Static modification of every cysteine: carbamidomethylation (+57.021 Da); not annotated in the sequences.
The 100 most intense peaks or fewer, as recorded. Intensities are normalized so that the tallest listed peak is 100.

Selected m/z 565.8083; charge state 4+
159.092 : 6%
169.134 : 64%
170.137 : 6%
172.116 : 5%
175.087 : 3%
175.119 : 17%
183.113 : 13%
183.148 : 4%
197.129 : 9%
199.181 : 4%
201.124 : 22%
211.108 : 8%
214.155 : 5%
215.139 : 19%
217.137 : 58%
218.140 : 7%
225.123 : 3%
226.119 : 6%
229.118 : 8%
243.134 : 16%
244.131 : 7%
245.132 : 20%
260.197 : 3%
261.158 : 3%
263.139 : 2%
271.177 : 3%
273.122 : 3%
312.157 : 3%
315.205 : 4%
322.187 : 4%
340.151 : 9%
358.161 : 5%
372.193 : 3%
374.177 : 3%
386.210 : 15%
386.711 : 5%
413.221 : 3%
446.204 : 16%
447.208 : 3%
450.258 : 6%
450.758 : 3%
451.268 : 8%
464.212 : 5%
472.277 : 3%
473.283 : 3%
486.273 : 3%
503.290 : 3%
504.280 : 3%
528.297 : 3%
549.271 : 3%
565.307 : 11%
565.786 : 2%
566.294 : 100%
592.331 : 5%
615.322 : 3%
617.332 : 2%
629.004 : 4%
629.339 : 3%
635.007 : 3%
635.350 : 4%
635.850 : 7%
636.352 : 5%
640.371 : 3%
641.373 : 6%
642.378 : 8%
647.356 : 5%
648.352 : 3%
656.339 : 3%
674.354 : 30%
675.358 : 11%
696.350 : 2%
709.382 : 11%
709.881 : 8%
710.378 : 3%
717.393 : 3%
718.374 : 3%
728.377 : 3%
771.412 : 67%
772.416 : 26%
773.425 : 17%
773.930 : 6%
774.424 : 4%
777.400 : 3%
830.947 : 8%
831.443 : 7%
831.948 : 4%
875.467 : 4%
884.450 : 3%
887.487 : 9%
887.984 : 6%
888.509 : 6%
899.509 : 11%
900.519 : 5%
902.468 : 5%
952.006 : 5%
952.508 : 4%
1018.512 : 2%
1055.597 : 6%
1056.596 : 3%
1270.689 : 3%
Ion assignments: y_1 (175.119), y_4 (503.290), y_5 (617.332), y_6 (674.354), y_7 (771.412), y_7(2+) (386.210), y_8 (899.509), y_8(2+) (450.258), y_10 (1055.597), y_10(2+) (528.297), y_11(2+) (592.331), y_12 (1270.689), y_12(2+) (635.850), y_13(2+) (709.382), y_15(2+) (830.947), y_16(2+) (887.487), y_17(2+) (952.006), y_17(3+) (635.007), b_2 (245.132), y_2-NH3 (271.177), y_4-NH3 (486.273), a_2 (217.137), int. TI-H2O (197.129), int. LD-CO (201.124), int. TI (215.139), int. IE-H2O (225.123), int. LD (229.118), int. IE (243.134), int. DK (244.131), int. SQG (273.122), int. ELD-H2O (340.151), int. ELD (358.161), int. MIE (374.177), int. LDKF (504.280), a_2+i (218.140), y_7(2+)+i (386.711), y_8(2+)+i (450.758), y_12(2+)+i (636.352), y_6+i (675.358), y_13(2+)+i (709.881), y_13(2+)+2i (710.378), y_7+i (772.416), y_7+2i (773.425), y_7+3i (774.424), y_15(2+)+i (831.443), y_15(2+)+2i (831.948), y_16(2+)+i (887.984), y_8+i (900.519), y_17(2+)+i (952.508), y_10+i (1056.596)
Possible peptides: {"LMIELDKFSQGVKPGNNTIR": "99%"}
Matched intensity: 58%; Precursor neutral mass: 2259.204 Da

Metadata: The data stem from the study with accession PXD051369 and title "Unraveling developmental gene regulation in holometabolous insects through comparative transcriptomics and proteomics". Organism of origin: Bombyx mori. Protein digestion was performed with trypsin. Mass spectrometer Orbitrap Exploris 480, fragmentation HCD.